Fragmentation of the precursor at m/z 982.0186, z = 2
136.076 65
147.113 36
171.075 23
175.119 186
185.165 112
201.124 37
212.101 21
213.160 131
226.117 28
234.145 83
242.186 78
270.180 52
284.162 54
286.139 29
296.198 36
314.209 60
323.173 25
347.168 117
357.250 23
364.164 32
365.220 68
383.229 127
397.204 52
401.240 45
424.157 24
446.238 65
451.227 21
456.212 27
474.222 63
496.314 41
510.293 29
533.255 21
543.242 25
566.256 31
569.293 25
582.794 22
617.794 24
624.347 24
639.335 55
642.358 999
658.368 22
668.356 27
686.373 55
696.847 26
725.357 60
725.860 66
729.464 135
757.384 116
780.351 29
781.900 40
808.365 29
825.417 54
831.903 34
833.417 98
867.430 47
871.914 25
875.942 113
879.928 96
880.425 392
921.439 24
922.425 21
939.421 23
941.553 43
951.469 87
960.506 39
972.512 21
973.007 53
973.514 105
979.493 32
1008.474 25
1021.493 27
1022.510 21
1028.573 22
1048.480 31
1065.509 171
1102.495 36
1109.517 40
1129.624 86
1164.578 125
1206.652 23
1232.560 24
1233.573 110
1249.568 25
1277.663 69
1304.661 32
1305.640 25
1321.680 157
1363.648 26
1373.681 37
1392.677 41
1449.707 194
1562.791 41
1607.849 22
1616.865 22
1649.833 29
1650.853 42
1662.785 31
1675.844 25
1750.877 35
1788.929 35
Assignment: LVTSIGDIVNH[+57.0215]DPVVGDR, 0.90
PTMs: carbamidomethylation on H11
Formula: C84H139N25O29
Monoisotopic mass: 1962.0171 Da
Precursor error: +2.8 ppm
Share of listed intensity explained: 61%
Bonds covered: 14 of 17
Observed mass: 1962.023 Da
Peak annotations: {"175.119": "y1", "347.168": "y3", "446.238": "y4", "642.358": "y6", "757.384": "y7", "951.469": "y8", "1065.509": "y9", "533.255": "y9^2", "1164.578": "y10", "582.794": "y10^2", "1277.663": "y11", "639.335": "y11^2", "1392.677": "y12", "696.847": "y12^2", "1449.707": "y13", "725.357": "y13^2", "1562.791": "y14", "781.900": "y14^2", "1649.833": "y15", "825.417": "y15^2", "1750.877": "y16", "875.942": "y16^2", "213.160": "b2", "314.209": "b3", "401.240": "b4", "686.373": "b7", "1206.652": "b11", "1321.680": "b12", "1616.865": "b15", "1788.929": "b17", "624.347": "y6-18", "1048.480": "y9-17", "867.430": "y16-17^2", "296.198": "b3-18", "383.229": "b4-18", "496.314": "b5-18", "668.356": "b7-18", "1304.661": "b12-17", "185.165": "a2", "973.007": "parent-18^2", "973.514": "parent-17^2", "201.124": "internal VT", "286.139": "internal IGD", "424.157": "internal NH[+57.0215]D", "725.860": "y13^2 iso1"}

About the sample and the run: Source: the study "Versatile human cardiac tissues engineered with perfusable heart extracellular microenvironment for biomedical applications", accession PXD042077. organism=Sus scrofa domesticus. Porcine hearts decellularized and processed to ECM hydrogel; bottom-up proteomics digestion; LC-MS/MS on Q Exactive HF. Conditions of this sample: material: decellularized heart extracellular matrix hydrogel. Enzyme used for proteolysis: trypsin. Setup: Q Exactive HF, HCD.